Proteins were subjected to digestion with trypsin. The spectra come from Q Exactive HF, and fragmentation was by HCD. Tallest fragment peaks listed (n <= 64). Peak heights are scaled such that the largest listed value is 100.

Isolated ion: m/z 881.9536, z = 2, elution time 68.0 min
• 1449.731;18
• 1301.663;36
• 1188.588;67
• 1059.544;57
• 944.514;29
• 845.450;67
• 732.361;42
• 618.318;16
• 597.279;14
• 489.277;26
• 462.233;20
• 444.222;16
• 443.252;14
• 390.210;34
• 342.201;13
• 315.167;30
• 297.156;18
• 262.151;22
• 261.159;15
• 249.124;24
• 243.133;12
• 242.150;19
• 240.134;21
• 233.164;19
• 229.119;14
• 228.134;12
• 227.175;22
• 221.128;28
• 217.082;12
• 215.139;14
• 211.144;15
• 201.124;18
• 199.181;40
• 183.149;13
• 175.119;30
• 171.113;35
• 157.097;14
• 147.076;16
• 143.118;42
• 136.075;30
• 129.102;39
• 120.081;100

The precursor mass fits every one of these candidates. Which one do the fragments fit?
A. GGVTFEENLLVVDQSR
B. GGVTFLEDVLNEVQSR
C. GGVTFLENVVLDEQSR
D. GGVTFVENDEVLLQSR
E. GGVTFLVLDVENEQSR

Answer B: GGVTFLEDVLNEVQSR. Count of matched b and y ions: 6 for A, 13 for B, 8 for C, 6 for D and 7 for E.

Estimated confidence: firm
Ion assignments: immonium F = 120.081; int. GV-CO = 129.102; int. GV = 157.097; y_1+ = 175.119; int. VT = 201.124; int. LE-CO = 215.139; int. TF-CO = 221.128; int. LN = 228.134; int. EV = 229.119; int. FL-CO = 233.164; int. LE = 243.133; int. TF = 249.124; int. FL = 261.159; y_2+ = 262.151; b_4-H2O+ = 297.156; b_4+ = 315.167; y_3+ = 390.210; b_5-H2O+ = 444.222; b_5+ = 462.233; y_4+ = 489.277; y_5+ = 618.318; y_6+ = 732.361; y_7+ = 845.450; y_8+ = 944.514; y_9+ = 1059.544; y_10+ = 1188.588; y_11+ = 1301.663